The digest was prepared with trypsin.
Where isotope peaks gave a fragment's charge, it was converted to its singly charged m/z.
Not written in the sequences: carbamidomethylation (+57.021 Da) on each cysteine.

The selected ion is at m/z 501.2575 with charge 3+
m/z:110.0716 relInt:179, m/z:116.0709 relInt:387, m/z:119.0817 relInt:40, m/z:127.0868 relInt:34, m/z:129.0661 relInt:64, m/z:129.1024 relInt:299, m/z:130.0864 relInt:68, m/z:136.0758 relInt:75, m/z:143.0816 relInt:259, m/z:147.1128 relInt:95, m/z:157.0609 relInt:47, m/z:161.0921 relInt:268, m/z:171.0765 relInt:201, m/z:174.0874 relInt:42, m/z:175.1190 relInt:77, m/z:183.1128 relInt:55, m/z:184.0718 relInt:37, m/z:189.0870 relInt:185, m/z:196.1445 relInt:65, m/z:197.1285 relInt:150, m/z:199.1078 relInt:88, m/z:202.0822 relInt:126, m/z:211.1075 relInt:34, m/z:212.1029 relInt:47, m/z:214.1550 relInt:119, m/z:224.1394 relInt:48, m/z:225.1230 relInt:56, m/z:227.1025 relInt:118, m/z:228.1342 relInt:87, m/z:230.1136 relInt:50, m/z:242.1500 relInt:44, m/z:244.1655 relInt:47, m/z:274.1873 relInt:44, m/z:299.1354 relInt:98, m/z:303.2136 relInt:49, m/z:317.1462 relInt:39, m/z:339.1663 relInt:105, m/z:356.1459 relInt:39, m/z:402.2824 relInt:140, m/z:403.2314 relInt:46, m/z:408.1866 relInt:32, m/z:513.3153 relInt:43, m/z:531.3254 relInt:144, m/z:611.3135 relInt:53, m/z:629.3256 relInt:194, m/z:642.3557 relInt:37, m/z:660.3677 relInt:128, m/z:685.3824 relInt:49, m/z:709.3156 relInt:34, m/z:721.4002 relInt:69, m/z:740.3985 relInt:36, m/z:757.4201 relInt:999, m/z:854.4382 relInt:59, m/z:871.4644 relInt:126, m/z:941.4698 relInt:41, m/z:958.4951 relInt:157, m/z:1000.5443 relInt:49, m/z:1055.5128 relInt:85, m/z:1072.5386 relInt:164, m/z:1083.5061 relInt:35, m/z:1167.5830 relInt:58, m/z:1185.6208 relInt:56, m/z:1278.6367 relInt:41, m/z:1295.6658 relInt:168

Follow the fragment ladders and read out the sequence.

The precursor ion at m/z 501.2575 carries charge 3+, so its neutral mass is 1500.751 Da.

y ladder, read from the C-terminal end, beginning with water plus a proton (19.018):
y1 147.1128: +128.0950 = K
y2 303.2136: +156.1008 = R
y3 402.2824: +99.0688 = V
y4 531.3254: +129.0430 = E
y5 660.3677: +129.0423 = E
y6 757.4201: +97.0524 = P
y7 871.4644: +114.0443 = N
y8 958.4951: +87.0307 = S
y9 1072.5386: +114.0435 = N
y10 1185.6208: +113.0822 = L/I
Step from the last y ion to MH+: 316.14 = a mass that would fit C(+57.02) + R

Stepping through the b ions from the N-terminus, beginning from a proton (1.007):
b2 189.0870: +188.0797 = a mass that would fit G + M, or S + T
b3 317.1462: +128.0592 = Q

That gives (188.0797 Da)QLNSNPEEVRK; these steps do not settle the rest. Read L as L or I.

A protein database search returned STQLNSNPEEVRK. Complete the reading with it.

188.0797 = ST (calculated 188.080)
Calculated mass 1500.753 Da; observed 1500.751 Da.

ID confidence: 0.99
Fragment matches: 757.4201 [y6], 129.1024 [y1-H2O], 161.0921 [a2], 171.0765 [b2-H2O], 189.0870 [b2], 1295.6658 [y11-H2O], 1072.5386 [y9], 958.4951 [y8], 531.3254 [y4], 402.2824 [y3], 660.3677 [y5], 871.4644 [y7], 202.0822 [internal NS], 214.1550 [internal QL-CO], 227.1025 [internal PE], 299.1354 [b3-H2O], 147.1128 [y1], 199.1078 [internal PE-CO], 228.1342 [internal LN], 1055.5128 [y9-NH3], 130.0864 [y1-NH3], 854.4382 [y7-NH3], 1185.6208 [y10], 611.3135 [internal PEEVR], 230.1136 [internal TQ], 303.2136 [y2], 212.1029 [internal NP], 242.1500 [internal QL], 513.3153 [y4-H2O], 174.0874 [internal NS-CO], 941.4698 [y8-NH3], 317.1462 [b3], 356.1459 [internal PEE], 642.3557 [y5-H2O], 184.0718 [internal NS-H2O], 740.3985 [y6-NH3]